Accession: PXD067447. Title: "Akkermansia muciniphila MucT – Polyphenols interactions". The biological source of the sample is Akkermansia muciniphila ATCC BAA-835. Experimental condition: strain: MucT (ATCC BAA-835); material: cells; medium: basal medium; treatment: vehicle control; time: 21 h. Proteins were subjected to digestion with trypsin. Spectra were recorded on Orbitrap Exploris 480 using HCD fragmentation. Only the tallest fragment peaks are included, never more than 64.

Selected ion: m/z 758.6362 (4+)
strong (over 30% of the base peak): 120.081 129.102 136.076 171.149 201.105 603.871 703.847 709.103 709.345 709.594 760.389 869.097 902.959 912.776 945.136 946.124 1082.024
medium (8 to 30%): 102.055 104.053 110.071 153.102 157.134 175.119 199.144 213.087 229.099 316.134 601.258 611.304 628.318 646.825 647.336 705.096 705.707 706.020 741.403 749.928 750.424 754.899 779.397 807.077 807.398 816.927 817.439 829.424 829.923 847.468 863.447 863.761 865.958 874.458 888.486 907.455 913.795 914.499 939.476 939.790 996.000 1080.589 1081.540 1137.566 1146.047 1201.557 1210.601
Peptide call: VVPMSVKEGNGEGDLLNACVEMLESRVR
Confidence: almost certain
Formula: C126H215N37O43S3 | Monoisotopic mass: 3030.4937 Da | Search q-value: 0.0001 | Source protein: GTPase HflX (hflX, B2UPE7) | Position in protein: 356-383 | Species: Akkermansia muciniphila | Order not fixed by the main ion series: S5-V6, G9-N10, G11-E12, C19-V27
Fragment matches: y1 175.119 | y10++ 611.304 | y11++ 646.825 | y12++ 703.847 | y13++ 760.389 | y14++ 816.927 | y15++ 874.458 | y16++ 902.959 | y18++ 996.000 | y20++ 1081.540 | y21++ 1146.047 | y22+++ 807.077 | y24+++ 869.097 | y25+++ 912.776 | y26+++ 945.136 | y26++++ 709.103 | b2 199.144 | y22-NH3++ 1201.557 | b12-NH3 1210.601 | a2 171.149 | internal-PMS 316.134 | immonium E 102.055 | immonium M 104.053